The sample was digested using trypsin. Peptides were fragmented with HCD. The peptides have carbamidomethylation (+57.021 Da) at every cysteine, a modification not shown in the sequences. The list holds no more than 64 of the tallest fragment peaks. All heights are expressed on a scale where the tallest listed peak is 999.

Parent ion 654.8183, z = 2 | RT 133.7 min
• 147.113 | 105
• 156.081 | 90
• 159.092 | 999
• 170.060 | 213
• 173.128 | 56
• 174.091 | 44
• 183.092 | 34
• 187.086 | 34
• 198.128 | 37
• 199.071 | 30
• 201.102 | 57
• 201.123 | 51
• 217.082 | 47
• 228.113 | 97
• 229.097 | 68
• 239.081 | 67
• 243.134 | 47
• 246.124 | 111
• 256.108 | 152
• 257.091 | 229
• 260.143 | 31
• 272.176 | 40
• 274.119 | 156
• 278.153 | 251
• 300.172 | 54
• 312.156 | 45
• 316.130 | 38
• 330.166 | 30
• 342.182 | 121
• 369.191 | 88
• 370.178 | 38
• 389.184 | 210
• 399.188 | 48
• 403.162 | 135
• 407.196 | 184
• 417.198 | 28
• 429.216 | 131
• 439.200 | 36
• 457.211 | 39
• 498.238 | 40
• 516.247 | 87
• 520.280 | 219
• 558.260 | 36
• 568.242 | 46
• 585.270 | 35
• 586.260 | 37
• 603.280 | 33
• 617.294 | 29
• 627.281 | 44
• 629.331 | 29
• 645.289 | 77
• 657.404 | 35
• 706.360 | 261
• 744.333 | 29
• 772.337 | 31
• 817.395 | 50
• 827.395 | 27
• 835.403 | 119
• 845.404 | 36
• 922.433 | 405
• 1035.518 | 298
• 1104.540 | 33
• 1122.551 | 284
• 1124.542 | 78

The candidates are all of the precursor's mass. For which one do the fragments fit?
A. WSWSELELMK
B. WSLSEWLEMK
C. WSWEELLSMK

B
Matches (b and y ions) = 6 for A, 11 for B and 5 for C.

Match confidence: almost certain, 99%
Peak labels: 159.092 is immonium W, 922.433 is y7+, 1035.518 is y8+, 1122.551 is y9+, 706.360 is y5+, 278.153 is y2+, 520.280 is y4+, 389.184 is y3-H2O+, 407.196 is y3+, 274.119 is b2+, 256.108 is b2-H2O+, 403.162 is int(SEW), 429.216 is int(EWL), 835.403 is y6+, 246.124 is a2+, 147.113 is y1+, 369.191 is b3-H2O+, 516.247 is int(LSEW), 173.128 is int(SL-CO), 300.172 is int(WL), 201.123 is int(SL), 817.395 is y6-H2O+, 217.082 is int(SE), 243.134 is int(LE), 312.156 is int(LSE-H2O), 272.176 is int(WL-CO), 316.130 is int(EW), 558.260 is int(EWLE), 585.270 is b5-H2O+, 603.280 is b5+, 1104.540 is y9-H2O+, 260.143 is y2-H2O+, 330.166 is int(LSE), 199.071 is int(SE-H2O), 417.198 is int(SLSE)